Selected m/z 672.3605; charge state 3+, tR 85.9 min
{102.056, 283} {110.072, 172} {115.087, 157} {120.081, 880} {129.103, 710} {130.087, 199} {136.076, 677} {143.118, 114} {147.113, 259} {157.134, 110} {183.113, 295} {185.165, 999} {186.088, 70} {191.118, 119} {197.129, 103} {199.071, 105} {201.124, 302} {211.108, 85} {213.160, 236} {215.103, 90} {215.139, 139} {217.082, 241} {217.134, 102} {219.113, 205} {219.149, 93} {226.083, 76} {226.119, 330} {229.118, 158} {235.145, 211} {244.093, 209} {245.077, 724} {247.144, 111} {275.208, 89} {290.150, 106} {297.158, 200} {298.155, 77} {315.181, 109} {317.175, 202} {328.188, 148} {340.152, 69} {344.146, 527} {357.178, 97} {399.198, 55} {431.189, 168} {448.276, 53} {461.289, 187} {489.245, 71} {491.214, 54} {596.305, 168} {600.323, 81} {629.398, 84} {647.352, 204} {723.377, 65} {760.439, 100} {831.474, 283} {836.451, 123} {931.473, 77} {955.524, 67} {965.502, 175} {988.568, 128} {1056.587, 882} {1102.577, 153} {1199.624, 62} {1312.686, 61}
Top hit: LVDEVFAANPQAIADWKK 99%
Modified residues: none
Calculated monoisotopic mass: 2014.0524 Da
Bond coverage: 9 of 17
From protein: Aspartyl/glutamyl-tRNA(Asn/Gln) amidotransferase subunit B (gatB, A0AA87TEE4)
Stretches of unproven order: L1-V2, E4-N9, P10-Q11, A14-D15
Identified fragments: 102.06 [imm. E]; 120.08 [imm. F]; 129.10 [y1-H2O]; 130.09 [y1-NH3]; 147.11 [y1]; 185.17 [a2]; 213.16 [b2]; 275.21 [y2]; 290.15 [int(FAA)]; 297.16 [int(PQA)]; 328.19 [b3]; 344.15 [int(VDE)]; 461.29 [y3]; 491.21 [int(DEVF)]; 596.31 [int(PQAIAD)]; 647.35 [y5]; 760.44 [y6]; 831.47 [y7]; 1056.59 [y9]

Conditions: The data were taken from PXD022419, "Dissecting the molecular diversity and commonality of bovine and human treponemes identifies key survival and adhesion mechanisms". Sample details: organism: Treponema sp. T19; material: cell pellet. Cleavage enzyme: trypsin. The experiment used Q Exactive as its mass spectrometer.